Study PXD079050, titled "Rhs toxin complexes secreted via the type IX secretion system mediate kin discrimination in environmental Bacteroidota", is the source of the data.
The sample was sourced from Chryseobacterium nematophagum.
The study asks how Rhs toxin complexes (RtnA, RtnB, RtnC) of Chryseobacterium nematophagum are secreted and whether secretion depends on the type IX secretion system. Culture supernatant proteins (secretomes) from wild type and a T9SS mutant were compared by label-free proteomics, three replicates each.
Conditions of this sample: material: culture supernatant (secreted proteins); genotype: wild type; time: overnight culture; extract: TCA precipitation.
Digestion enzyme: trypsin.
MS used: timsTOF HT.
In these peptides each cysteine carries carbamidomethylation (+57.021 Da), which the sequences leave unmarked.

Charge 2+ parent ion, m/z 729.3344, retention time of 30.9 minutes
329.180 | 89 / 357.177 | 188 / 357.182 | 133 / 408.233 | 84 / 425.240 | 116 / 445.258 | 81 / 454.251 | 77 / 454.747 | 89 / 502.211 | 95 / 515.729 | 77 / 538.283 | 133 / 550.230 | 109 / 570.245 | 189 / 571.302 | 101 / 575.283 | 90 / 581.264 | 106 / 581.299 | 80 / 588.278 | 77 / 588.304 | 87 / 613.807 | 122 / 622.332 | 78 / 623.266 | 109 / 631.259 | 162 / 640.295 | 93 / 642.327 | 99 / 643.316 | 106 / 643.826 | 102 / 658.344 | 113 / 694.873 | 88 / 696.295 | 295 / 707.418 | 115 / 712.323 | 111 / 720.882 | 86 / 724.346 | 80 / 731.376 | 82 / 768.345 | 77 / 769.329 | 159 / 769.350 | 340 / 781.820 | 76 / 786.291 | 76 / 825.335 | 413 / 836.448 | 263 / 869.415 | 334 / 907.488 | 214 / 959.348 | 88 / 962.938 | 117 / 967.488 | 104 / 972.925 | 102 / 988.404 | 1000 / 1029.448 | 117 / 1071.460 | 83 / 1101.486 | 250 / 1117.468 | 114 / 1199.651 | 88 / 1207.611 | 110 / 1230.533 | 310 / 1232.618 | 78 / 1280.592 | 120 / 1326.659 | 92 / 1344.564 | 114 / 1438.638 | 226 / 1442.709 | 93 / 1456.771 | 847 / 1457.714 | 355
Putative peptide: INELYEDYNER
Estimated confidence: confident, 99%
Other possibilities: none
Mods: none
Chemical formula: C63H92N16O24
Monoisotopic mass: 1456.6470 Da
Precursor mass error: +4.9 ppm
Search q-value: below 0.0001
Residues the ladder does not order: Y8-R11
Peaks accounted for: 329.180 [a3+]; 357.177 [b3+]; 581.264 [y4+]; 696.295 [y5+]; 825.335 [y6+]; 988.404 [y7+]; 1101.486 [y8+]; 1230.533 [y9+]; 1344.564 [y10+]